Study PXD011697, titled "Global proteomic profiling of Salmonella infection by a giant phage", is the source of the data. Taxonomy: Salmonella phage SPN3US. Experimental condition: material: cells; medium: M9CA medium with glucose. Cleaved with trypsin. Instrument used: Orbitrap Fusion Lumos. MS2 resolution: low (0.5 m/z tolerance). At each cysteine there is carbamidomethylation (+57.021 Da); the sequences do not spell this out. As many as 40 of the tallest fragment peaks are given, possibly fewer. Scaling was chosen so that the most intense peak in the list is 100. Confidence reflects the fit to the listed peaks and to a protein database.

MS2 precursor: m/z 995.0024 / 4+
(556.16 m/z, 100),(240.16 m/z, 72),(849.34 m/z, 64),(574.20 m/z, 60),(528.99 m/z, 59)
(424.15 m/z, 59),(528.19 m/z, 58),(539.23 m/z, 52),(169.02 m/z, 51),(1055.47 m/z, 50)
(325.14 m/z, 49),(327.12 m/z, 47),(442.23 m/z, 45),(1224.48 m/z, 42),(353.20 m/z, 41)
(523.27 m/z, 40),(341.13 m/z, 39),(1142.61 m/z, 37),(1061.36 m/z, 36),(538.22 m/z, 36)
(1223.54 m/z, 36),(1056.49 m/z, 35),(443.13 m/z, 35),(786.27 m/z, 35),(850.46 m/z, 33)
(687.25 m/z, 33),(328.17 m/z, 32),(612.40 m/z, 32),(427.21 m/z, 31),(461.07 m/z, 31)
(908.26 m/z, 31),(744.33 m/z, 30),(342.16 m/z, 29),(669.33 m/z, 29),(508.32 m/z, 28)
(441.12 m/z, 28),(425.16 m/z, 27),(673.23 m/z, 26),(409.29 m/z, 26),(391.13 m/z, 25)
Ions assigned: 441.12: b4-H2O, 508.32: y4, 528.19: y9 2+, 556.16: b5-H2O, 574.20: b5, 612.40: y11 2+, 669.33: b6-H2O, 687.25: b6, 744.33: y6, 786.27: b7, 1055.47: y9, 1056.49: y9 M+1, 1142.61: y21 2+, 1223.54: y11
Shortlist:
1) LTEDDIVPAAIPENTNPPLTNPNDPDPAPVDHVITFK [low]
Observed mass: 3975.980 Da